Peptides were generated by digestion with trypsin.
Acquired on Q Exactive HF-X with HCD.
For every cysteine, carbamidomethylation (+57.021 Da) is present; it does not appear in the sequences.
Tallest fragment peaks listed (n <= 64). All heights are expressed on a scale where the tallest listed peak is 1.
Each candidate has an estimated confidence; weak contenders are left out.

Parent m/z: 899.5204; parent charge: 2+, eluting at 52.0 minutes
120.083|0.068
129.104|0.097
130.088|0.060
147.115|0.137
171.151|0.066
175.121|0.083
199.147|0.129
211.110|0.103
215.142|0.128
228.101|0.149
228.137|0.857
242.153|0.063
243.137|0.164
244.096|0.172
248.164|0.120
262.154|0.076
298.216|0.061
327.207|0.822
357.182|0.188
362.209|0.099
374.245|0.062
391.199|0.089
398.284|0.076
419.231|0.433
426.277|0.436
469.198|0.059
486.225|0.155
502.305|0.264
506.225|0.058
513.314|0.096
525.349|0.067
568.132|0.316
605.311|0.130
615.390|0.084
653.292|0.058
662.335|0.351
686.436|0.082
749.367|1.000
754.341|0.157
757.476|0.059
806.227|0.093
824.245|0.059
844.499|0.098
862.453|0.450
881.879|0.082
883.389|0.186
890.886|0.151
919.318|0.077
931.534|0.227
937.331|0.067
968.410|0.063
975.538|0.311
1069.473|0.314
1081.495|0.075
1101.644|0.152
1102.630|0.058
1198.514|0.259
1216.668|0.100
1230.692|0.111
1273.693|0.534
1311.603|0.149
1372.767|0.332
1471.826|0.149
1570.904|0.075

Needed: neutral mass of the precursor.
1797.026 Da, obtained as 2 × (m/z − 1.00728).

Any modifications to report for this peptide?
No modification to report.

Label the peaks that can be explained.
147.115 = y1 +K | 374.245 = y3 +NI | 502.305 = y5 +GA | 615.390 = y6 +I | 686.436 = y7 +A | 844.499 = y9 +SA | 931.534 = y10 +S | 1101.644 = y12 +GL | 1216.668 = y13 +D | 1273.693 = y14 +G | 1372.767 = y15 +V | 1471.826 = y16 +V | 1570.904 = y17 +V | 228.137 = b2 +VQ | 327.207 = b3 +V | 426.277 = b4 +V | 525.349 = b5 +V | 129.104 = y1-H2O | 130.088 = y1-NH3 | 211.110 = b2-NH3 | 398.284 = a4 | 242.153 = internal AIG | 298.216 = internal VVV

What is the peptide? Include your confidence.
VQVVVGDGLSSAAIGANIK (secure)
Likely also present: LENELEWETFDESR (2+, m/z 898.92): 175.121 = y1 | 243.137 = b2 | 262.154 = y2 | 357.182 = b3 | 391.199 = y3 | 486.225 = b4 | 506.225 = y4 | 883.389 = y7 | 1069.473 = y8 | 1198.514 = y9 | 1311.603 = y10